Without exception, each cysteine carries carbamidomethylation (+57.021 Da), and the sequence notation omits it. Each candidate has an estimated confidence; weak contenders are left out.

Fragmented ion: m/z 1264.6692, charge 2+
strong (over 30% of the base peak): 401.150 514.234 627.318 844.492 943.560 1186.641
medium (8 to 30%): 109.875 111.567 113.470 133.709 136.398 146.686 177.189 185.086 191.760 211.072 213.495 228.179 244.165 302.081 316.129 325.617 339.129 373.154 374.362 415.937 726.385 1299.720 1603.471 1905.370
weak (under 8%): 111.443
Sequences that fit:
1) [Delta:H(2)C(2)]-CDVILVSDTSLIGADVPSITTGLR [tentative]
Measured neutral mass: 2527.324 Da
Matched peaks: 844.49: y8, 943.56: y9, 1186.64: y12, 1299.72: y13, 302.08: b2, 401.15: b3, 514.23: b4, 627.32: b5, 726.39: b6, 373.15: a3

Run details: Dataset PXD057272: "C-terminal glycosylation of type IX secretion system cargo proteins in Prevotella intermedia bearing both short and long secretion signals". Species sampled: Prevotella intermedia ATCC 25611 = DSM 20706. Sample conditions: strain: ATCC 25611; medium: brain-heart infusion and tryptic soy broth with hemin, vitamin K and cysteine; time: 24 h growth. Digested with trypsin. Mass spectrometer used: Orbitrap Fusion Lumos.